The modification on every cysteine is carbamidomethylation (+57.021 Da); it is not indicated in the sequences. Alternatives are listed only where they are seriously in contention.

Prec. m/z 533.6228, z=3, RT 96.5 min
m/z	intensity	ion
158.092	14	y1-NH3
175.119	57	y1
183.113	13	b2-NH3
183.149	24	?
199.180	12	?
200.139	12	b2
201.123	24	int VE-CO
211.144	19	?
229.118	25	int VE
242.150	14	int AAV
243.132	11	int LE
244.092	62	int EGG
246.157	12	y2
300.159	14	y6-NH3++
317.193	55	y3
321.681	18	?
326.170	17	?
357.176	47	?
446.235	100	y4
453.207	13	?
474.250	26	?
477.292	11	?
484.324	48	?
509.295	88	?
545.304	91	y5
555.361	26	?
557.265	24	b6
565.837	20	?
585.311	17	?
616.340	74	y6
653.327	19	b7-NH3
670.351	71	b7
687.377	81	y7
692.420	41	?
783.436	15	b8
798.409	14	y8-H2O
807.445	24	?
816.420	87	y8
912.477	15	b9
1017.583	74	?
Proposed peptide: AKEGGNLLEAAVEAAR
Probability correct: 99%
Modified residues: none; Calculated mass: 1597.8424 Da; Share of listed intensity explained: 63%; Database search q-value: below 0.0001; Source protein: Methylmalonyl-CoA mutase (SPO1105, Q5LUE9); Location: 506-521; Neutral mass: 1597.847 Da; Stretches of unproven order: A1-K2, E3-N6

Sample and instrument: The study covers Alteromonas macleodii and Ruegeria pomeroyi DSS-3. Sample details: strain: DSS-3; material: cells; medium: acetate. The digestion used trypsin. The instrument in this experiment was Orbitrap Fusion.